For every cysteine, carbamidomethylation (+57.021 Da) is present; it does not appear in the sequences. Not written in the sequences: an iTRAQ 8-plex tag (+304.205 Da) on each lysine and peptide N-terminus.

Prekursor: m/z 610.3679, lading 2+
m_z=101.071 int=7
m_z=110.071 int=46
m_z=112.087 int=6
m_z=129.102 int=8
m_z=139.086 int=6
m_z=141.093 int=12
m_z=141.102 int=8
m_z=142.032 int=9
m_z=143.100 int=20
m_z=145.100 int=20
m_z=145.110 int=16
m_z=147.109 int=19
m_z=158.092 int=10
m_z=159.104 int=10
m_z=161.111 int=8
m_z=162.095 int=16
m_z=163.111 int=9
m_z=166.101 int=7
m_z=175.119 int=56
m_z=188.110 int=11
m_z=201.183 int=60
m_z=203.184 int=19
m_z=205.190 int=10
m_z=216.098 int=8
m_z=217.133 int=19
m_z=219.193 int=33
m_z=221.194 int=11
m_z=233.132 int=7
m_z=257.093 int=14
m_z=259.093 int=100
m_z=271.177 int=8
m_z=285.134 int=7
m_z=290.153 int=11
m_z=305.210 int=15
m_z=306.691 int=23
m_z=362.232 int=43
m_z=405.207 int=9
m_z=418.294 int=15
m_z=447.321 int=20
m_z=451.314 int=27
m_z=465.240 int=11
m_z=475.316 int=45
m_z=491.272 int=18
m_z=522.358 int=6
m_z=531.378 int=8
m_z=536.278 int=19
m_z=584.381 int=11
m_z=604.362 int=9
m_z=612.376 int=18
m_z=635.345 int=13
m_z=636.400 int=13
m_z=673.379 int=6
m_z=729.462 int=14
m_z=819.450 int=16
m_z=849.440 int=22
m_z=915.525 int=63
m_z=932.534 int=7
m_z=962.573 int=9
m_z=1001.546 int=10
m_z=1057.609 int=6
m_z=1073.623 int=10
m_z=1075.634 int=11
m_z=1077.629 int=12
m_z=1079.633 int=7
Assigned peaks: y1 +R = 175.119 | y6 = 729.462 | b1 +G = 362.232 | b2 +E = 491.272 | b3 +L = 604.362 | b5 +SQ = 819.450 | b6 +I = 932.534 | y1-NH3 = 158.092 | y2-NH3 = 271.177 | b4-H2O = 673.379 | immonium Q = 101.071 | immonium R-NH3 = 112.087 | tag ion = 305.210
Putative peptide: GELSQILR (0.99)
Calculated monoisotopic mass: 1218.7239 Da
Matched intensity: 19%
Backbone bonds with an ion: 6 of 7
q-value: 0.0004
Protein match: Phenylalanine--tRNA ligase alpha subunit (pheS, B0JLL0)
Protein positions: 44-51

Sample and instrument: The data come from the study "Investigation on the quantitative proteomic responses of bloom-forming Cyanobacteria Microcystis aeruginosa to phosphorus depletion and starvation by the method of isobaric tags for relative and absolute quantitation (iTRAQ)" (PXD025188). Source organism: Microcystis aeruginosa. Sample conditions: strain: FACHB-905; material: cells; medium: BG-11 with varied phosphorus; time: 7 days; mixed conditions: phosphorus 5.4 mg/L (2 replicates), 0.054 mg/L (3 replicates), 0 mg/L (3 replicates); fraction: SCX fraction 5. Protein cleavage by trypsin. Precursors were fragmented using HCD; instrument: Q Exactive HF.